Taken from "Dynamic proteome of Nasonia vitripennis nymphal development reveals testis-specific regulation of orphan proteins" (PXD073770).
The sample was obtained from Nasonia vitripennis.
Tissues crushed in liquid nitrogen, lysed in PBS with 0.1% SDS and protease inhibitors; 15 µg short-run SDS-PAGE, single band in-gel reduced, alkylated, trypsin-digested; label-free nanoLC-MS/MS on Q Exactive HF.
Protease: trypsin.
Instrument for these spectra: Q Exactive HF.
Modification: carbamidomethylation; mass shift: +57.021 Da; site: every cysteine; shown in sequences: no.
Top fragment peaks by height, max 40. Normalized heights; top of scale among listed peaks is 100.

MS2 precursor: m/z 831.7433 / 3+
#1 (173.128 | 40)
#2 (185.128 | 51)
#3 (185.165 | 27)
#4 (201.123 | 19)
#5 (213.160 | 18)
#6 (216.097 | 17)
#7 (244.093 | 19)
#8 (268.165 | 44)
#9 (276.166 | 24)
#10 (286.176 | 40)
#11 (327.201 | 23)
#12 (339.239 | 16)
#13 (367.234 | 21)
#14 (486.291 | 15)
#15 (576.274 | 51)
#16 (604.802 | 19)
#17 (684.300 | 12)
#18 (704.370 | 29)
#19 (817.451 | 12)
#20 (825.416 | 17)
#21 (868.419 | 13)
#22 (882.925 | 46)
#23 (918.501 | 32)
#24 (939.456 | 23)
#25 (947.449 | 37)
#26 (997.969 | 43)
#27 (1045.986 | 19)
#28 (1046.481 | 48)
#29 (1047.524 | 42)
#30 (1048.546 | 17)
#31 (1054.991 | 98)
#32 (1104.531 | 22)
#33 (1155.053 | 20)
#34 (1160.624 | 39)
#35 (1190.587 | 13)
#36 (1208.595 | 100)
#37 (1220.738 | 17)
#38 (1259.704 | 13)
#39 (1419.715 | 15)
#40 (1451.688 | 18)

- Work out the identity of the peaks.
  276.166 [y2 +TR] | 576.274 [y5 +GNE] | 704.370 [y6 +K] | 817.451 [y7 +L] | 918.501 [y8 +T] | 1160.624 [y10 +LE] | 1259.704 [y11 +V] | 1419.715 [y12 +C] | 825.416 [y14(2+) +ET] | 882.925 [y15(2+) +D] | 947.449 [y16(2+) +E] | 997.969 [y17(2+) +T] | 1054.991 [y18(2+) +N] | 1104.531 [y19(2+) +V] | 1155.053 [y20(2+) +T] | 185.128 [b2 +IA] | 286.176 [b3 +T] | 1045.986 [y18-18(2+)] | 1046.481 [y18-17(2+)] | 268.165 [b3-18] | 367.234 [b4-18] | 173.128 [internal TV-28] | 201.123 [internal TV] | 216.097 [internal NT] | 244.093 [internal NE]

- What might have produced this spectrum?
  1. IATVNTEDETCVLETLKGNETR: almost certain
Probable second peptide in the scan: VINEPTAAALAYGMDK (2+, m/z 832.42): 213.160 [b2] | 327.201 [b3] | 684.300 [y6] | 868.419 [y8] | 939.456 [y9] | 1208.595 [y12] | 1451.688 [y14]